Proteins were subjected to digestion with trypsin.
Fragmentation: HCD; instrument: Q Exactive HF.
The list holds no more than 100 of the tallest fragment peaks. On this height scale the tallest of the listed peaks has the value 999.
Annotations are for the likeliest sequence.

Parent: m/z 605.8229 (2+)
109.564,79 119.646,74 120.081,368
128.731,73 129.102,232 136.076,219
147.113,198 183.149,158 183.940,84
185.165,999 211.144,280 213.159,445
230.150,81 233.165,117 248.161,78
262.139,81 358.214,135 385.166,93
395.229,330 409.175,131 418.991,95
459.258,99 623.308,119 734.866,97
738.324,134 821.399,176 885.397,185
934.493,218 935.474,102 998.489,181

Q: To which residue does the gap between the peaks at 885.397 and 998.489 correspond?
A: Here the gap is 113.092, a match for leucine or isoleucine (L/I) with its residue mass of 113.084.

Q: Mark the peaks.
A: 120.081 imm(F), 129.102 y1-H2O, 147.113 y1, 185.165 a2, 213.159 b2, 262.139 y2, 409.175 y3, 623.308 y5, 738.324 y6, 821.399 y7-CH4SO, 885.397 y7, 998.489 y8

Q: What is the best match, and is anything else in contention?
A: {"IVLFDTLM[Oxidation]DK": "almost certain"}

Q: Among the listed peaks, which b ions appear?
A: b2.

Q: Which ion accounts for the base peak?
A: mz=185.165; ion=a2; description=the first 2 residues (IV), charge 1+, minus CO

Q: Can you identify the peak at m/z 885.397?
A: m/z 885.397 is due to y7, that is, the last 7 residues (FDTLMDK), charge 1+.